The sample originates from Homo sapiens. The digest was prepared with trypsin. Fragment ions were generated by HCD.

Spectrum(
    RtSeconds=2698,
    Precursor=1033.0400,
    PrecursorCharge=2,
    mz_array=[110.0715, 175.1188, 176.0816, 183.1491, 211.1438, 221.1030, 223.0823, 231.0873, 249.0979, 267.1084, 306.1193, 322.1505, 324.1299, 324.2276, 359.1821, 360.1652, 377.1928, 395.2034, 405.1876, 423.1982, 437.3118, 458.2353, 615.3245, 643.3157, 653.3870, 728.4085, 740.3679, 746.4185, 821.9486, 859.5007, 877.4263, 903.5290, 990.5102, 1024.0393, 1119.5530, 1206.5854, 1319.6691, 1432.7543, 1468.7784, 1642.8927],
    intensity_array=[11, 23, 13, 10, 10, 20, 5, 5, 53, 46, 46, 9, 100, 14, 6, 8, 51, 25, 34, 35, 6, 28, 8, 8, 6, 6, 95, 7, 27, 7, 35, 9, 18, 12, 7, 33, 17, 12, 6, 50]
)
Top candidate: EHGVPILISEIHPGQPADR
Assignment confidence: 0.99
Not ruled out: -
Chemical formula: C91H145N27O28
Monoisotopic mass: 2064.0752 Da
Error: -4.7 ppm
From protein: Golgi-associated PDZ and coiled-coil motif-containing protein (GOPC, Q9HD26)
Species: Homo sapiens
Neutral mass: 2064.065 Da
Residues the ladder does not order: E1-H2, P5-I6, G14-Q15, P16-D18
Peak annotations: 110.07 [immonium H] | 175.12 [y1] | 183.15 [internal-PI-CO] | 211.14 [internal-PI] | 249.10 [b2-H2O] | 267.11 [b2] | 306.12 [b3-H2O] | 324.13 [b3] | 324.23 [internal-PIL] | 395.20 [a4] | 405.19 [b4-H2O] | 423.20 [b4] | 437.31 [internal-PILI] | 458.24 [y4] | 615.32 [b6-H2O] | 643.32 [y6] | 653.39 [internal-PILISE] | 728.41 [b7-H2O] | 740.37 [y7] | 746.42 [b7] | 821.95 [y15^2+] | 859.50 [b8] | 877.43 [y8] | 990.51 [y9] | 1024.04 [precursor-H2O^2+] | 1119.55 [y10] | 1206.59 [y11] | 1319.67 [y12] | 1432.75 [y13] | 1642.89 [y15]